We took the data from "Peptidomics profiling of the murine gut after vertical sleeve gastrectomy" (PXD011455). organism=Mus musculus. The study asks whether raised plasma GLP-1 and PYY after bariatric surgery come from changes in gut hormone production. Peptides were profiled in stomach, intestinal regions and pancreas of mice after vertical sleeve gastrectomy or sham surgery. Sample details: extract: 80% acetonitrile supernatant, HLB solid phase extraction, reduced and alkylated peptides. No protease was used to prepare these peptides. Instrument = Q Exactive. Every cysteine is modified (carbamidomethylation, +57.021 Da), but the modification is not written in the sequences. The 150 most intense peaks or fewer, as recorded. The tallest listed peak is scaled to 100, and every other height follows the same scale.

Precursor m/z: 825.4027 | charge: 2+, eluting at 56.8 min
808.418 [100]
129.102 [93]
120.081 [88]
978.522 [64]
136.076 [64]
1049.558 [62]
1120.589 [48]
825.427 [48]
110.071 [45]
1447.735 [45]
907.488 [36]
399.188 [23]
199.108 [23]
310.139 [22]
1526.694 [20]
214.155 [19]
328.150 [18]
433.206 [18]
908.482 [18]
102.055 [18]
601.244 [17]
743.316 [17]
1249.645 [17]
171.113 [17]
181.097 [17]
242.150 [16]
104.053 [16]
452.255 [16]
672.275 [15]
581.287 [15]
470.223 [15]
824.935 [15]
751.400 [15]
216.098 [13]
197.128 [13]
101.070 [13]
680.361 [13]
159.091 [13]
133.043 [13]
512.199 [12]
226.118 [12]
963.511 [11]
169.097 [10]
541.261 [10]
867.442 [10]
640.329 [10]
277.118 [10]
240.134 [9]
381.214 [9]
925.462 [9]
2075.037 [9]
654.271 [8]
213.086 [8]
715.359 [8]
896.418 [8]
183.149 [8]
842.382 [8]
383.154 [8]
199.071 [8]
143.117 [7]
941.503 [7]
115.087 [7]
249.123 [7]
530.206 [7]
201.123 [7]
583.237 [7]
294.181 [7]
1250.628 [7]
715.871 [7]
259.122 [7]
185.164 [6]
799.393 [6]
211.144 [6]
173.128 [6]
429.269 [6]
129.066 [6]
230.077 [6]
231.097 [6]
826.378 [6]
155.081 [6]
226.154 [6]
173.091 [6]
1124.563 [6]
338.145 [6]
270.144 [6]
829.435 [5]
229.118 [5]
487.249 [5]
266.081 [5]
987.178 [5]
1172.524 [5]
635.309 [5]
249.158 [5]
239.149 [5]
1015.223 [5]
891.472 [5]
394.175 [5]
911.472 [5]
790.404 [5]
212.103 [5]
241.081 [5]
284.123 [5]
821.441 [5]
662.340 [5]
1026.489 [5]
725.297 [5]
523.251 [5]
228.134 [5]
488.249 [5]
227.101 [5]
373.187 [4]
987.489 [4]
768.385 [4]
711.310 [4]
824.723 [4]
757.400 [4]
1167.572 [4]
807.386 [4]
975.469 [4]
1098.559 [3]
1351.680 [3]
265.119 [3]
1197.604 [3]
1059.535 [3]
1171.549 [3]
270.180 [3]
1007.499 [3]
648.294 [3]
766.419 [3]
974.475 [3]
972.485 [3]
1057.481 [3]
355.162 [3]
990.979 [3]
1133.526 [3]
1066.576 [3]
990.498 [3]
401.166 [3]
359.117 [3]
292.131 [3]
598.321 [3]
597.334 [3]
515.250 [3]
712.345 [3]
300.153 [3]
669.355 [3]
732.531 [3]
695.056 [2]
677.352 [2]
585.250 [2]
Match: SDPTEAAAVGAVEASFK
Certainty: 99%
PTMs: none
Formula: C71H112N18O27
Precursor mass error: -2.2 ppm
Matched intensity: 57%
Stretches of unproven order: S1-D2, P3-T4, F16-K17
Annotated peaks: y8+ (808.418), y1-H2O+ (129.102), immonium F (120.081), y10+ (978.522), y11+ (1049.558), y12+ (1120.589), y15+ (1447.735), y9+ (907.488), internal-PTEA (399.188), internal-PT (199.108), internal-PTE-H2O (310.139), internal-PTE (328.150), immonium E (102.055), b6+ (601.244), b8+ (743.316), y13+ (1249.645), internal-AV (171.113), internal-PT-H2O (181.097), internal-AAV (242.150), y4+ (452.255), b7+ (672.275), y5+ (581.287), internal-PTEAA (470.223), y7+ (751.400), internal-GA-CO (101.070), y6+ (680.361), b5-H2O+ (512.199), internal-PTEAAA (541.261), y3+ (381.214), b7-H2O+ (654.271), internal-DP (213.086), y15-H2O++ (715.359), b9+ (842.382), b4-H2O+ (383.154), internal-AV-CO (143.117), b5+ (530.206), internal-VE-CO (201.123), b6-H2O+ (583.237), y2+ (294.181), y15-NH3++ (715.871), internal-GA (129.066), internal-TE (231.097), internal-VE (229.118), y8-H2O+ (790.404), y6-H2O+ (662.340), b8-H2O+ (725.297), internal-AVG (228.134), b4+ (401.166), internal-AVE (300.153)